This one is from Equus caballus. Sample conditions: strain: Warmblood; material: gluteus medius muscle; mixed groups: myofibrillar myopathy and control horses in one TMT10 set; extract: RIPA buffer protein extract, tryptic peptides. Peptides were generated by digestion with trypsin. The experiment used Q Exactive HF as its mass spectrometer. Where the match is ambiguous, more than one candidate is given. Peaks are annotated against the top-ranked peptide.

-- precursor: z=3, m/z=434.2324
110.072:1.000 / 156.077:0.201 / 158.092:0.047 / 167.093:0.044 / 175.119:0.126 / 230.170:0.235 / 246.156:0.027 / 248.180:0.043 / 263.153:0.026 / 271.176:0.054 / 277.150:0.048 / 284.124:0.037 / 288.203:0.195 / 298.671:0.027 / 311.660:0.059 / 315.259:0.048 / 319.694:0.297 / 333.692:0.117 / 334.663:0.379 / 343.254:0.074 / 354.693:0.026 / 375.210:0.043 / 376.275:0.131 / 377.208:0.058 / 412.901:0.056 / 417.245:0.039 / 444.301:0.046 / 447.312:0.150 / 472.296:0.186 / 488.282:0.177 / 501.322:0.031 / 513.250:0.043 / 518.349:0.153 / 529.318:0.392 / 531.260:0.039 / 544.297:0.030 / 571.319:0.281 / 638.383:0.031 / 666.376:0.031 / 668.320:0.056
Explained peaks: [(175.12, "y1 +R"), (288.20, "y2 +L"), (417.25, "y3 +E"), (488.28, "y4 +A"), (343.25, "b1 +[TMT6plex]-L"), (472.30, "b2 +E"), (529.32, "b3 +G"), (666.38, "b4 +H"), (333.69, "b4++"), (158.09, "y1-NH3"), (271.18, "y2-NH3"), (571.32, "y5-CH4SO"), (315.26, "a1"), (444.30, "a2"), (501.32, "a3"), (638.38, "a4"), (412.90, "parent-CH4SO+++"), (110.07, "imm. H"), (230.17, "intact tag")]
Suggested sequence: [TMT6plex]-LEGHM[Oxidation]AELR
Assignment confidence: 0.99
Elemental formula: C52[13C]4H94N15[15N]O17S
Error: -4.2 ppm
Share of listed intensity explained: 62%
Backbone bonds with an ion: 8 of 8
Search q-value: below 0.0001
Protein: Obscurin (OBSCN, A0A9L0SKN7)
Taxon: Equus caballus
Precursor neutral mass: 1299.675 Da